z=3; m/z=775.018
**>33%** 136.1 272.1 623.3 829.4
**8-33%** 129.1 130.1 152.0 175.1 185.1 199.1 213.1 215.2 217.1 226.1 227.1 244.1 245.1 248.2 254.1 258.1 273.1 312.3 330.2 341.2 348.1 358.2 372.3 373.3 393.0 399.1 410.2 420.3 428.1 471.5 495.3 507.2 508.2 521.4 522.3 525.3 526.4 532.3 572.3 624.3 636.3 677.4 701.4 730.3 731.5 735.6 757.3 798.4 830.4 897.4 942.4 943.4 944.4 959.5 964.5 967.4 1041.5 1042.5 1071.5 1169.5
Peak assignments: y_2 (272.1), y_5 (623.3), b_7 (829.4), y_5-H3PO4 (525.3), b_8 (942.4), b_9 (1041.5), b_2 (254.1), b_9^2 (521.4), b_9+i (1042.5), b_8+i (943.4), y_1 (175.1), b_6 (730.3), a_1 (129.1), y_5-H3PO4+i (526.4), a_2 (226.1), y_5^2 (312.3), y_4-H2O (508.2), b_7+i (830.4), b_4-H3PO4 (420.3), y_8 (967.4), b_11-H3PO4^2 (572.3), y_3-H3PO4 (341.2), y_5+i (624.3), y_10 (1169.5), b_6+i (731.5)
Candidate: RPPS(+79.97)PDVIVLSDSEQPSS(+79.97)PR
Probability correct: 0.95
PTMs: phosphorylation on S4 and phosphorylation on S18; Explained intensity: 45%; Observed mass: 2322.032 Da

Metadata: Sample from Mus musculus. Instrument used: Orbitrap Fusion Lumos. Fragment tolerance: 0.5 m/z.